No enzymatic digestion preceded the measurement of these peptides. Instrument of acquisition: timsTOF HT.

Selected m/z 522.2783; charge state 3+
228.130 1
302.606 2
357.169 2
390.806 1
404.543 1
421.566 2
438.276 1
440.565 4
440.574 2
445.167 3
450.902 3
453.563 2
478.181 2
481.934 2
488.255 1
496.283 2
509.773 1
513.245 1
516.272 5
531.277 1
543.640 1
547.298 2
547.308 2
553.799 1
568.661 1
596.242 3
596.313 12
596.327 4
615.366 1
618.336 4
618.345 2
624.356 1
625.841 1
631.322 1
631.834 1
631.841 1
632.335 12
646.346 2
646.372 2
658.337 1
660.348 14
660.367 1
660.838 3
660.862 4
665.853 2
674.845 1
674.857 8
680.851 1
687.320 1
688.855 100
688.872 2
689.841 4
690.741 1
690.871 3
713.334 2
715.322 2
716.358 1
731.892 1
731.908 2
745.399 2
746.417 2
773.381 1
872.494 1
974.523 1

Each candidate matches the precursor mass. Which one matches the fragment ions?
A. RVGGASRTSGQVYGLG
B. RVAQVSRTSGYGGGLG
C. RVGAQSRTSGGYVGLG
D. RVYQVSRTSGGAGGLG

D
Match counts for b and y ions: 3 for A, 4 for B, 3 for C and 9 for D.

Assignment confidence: confident, 99%
Explained peaks: y7 (488.255); y12(2+) (509.773); b4 (547.298); b5 (646.372); b11(2+) (596.313); b12(2+) (631.834); b13(2+) (660.348); b14(2+) (688.855); b15(2+) (745.399); precursor-H2O(3+) (516.272)